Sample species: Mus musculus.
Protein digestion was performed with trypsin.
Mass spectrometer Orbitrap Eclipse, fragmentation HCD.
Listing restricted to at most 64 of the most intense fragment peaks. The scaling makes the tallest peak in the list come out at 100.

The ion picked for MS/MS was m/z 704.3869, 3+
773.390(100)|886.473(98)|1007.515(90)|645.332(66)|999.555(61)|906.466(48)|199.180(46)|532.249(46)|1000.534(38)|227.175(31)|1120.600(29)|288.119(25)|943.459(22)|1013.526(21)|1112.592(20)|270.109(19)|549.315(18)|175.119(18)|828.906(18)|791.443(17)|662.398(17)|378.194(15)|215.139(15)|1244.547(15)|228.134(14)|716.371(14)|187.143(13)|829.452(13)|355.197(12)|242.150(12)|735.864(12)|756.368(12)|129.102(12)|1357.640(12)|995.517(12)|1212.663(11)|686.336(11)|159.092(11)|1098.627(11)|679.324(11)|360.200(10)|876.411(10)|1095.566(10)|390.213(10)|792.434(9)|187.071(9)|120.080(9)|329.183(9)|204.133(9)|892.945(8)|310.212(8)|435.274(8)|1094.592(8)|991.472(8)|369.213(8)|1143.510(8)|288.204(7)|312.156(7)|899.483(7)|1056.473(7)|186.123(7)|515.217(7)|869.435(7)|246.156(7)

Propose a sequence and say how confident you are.
ILTATVDNANVLLQID[Carbamidomethyl]NAR
How sure: 0.90
Not ruled out: -

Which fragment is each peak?
175.12: y1, 246.16: y2, 360.20: y3, 532.25: y4, 645.33: y5, 773.39: y6, 886.47: y7, 999.56: y8, 1098.63: y9, 1212.66: y10, 227.18: b2, 899.48: b9, 1013.53: b10, 1112.59: b11, 515.22: y4-NH3, 756.37: y6-NH3, 378.19: y6-H2O 2+, 310.21: b3-H2O, 995.52: b10-H2O, 1094.59: b11-H2O, 1095.57: b11-NH3, 199.18: a2, 187.14: LT-CO internal, 215.14: LT internal, 242.15: LQ internal